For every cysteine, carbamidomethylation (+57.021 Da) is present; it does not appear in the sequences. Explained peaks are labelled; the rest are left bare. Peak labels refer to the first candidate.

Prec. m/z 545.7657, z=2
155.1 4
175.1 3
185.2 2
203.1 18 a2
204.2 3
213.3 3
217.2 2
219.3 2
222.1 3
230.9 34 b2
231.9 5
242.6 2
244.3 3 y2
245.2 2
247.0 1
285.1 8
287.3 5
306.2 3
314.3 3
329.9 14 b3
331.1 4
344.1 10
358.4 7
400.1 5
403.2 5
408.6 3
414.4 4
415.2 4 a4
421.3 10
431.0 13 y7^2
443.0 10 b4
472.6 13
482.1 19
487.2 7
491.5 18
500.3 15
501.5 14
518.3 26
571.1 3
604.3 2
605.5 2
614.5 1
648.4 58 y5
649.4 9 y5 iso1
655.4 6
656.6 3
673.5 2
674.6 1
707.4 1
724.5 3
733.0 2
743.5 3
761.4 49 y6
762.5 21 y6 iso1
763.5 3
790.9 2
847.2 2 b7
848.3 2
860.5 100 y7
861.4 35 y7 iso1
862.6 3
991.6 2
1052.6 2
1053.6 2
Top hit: VMVICEN[Deamidated]PK (low)
Measured neutral mass: 1089.517 Da

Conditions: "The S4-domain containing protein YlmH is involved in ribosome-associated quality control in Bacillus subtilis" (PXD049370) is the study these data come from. The specimen is from Bacillus subtilis subsp. subtilis str. 168. FLAG-tagged protein pulled down with anti-FLAG M2 beads from LB-grown cells, SDS-PAGE, in-gel trypsin digestion, C18 cleanup; Easy-nLC 1200, 50 cm C18 column, 60 min gradient, Q Exactive Plus, HCD, label-free. Conditions of this sample: strain: 168; material: cells; medium: LB; extract: anti-FLAG affinity pull-down, in-gel tryptic digest. The protease here was trypsin. Instrument for these spectra: Q Exactive Plus. Fragments were measured at unit resolution, so match them within 0.5 m/z.